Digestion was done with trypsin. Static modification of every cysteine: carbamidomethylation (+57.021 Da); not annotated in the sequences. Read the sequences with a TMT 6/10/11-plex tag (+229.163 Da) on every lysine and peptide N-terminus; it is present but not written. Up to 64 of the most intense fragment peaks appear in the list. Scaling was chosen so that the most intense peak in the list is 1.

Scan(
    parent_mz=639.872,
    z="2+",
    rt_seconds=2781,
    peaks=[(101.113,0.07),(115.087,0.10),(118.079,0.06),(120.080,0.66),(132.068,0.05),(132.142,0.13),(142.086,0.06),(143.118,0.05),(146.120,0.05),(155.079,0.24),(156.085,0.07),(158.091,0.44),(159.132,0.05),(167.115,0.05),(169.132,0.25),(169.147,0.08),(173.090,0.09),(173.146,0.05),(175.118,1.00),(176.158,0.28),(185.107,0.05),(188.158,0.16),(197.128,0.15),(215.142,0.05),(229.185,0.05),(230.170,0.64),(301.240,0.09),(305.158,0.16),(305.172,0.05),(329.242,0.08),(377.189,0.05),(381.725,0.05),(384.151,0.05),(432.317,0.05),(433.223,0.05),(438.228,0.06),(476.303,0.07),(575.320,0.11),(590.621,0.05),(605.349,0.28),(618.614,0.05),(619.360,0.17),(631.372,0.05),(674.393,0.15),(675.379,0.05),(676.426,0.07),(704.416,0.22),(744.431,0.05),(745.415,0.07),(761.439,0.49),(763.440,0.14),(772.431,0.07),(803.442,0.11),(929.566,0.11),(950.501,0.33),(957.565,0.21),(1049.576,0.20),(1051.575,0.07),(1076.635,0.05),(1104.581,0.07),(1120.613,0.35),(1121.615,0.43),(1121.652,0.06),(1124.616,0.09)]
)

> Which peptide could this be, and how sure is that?
VFEVGPVFR
Confidence: 99%

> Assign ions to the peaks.
120.080 = Imm-F; 155.079 = int. GP; 158.091 = y1-NH3+; 169.132 = int. PV-CO; 175.118 = y1+; 197.128 = int. PV; 230.170 = whole tag; 301.240 = a1+; 305.158 = y2-NH3+; 329.242 = b1+; 476.303 = b2+; 575.320 = y5+; 605.349 = b3+; 631.372 = precursor-NH3++; 674.393 = y6+; 676.426 = a4+; 704.416 = b4+; 761.439 = b5+; 803.442 = y7+; 929.566 = a7+; 950.501 = y8+; 957.565 = b7+

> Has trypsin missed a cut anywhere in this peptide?
Missed cleavages: none.